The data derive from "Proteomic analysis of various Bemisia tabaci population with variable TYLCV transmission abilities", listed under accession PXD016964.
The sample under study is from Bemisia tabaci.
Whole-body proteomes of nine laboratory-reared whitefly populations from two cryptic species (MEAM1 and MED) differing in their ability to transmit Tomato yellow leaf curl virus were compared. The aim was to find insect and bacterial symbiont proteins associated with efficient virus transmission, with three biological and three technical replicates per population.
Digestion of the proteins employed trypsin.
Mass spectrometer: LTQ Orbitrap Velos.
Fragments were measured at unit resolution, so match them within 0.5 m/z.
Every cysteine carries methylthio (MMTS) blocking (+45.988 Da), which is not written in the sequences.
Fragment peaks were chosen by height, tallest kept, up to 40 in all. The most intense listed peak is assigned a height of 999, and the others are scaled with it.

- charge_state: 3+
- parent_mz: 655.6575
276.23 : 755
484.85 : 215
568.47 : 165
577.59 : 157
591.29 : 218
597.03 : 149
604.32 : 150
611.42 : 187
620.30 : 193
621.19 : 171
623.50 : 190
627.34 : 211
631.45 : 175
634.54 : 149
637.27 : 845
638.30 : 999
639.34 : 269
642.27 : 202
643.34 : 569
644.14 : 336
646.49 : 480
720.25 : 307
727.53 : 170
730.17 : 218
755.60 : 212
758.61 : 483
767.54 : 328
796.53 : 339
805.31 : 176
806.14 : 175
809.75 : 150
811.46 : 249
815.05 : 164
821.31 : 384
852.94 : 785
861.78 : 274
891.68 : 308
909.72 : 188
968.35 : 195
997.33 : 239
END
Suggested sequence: LEIGVDLAWFTENNDTK, 0.99
Calculated mass: 1963.9527 Da | Mass error: -1.0 ppm | Matched intensity: 24% | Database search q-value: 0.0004 | Protein's organism: Bemisia tabaci | Measured neutral mass: 1963.951 Da
Annotation:
484.85,y8^2
577.59,y9^2
591.29,y5
604.32,y10-H2O^2
623.50,b11^2
627.34,b6
720.25,y6
727.53,y12^2
805.31,y14^2
811.46,b8
821.31,y7
861.78,y15^2
968.35,y8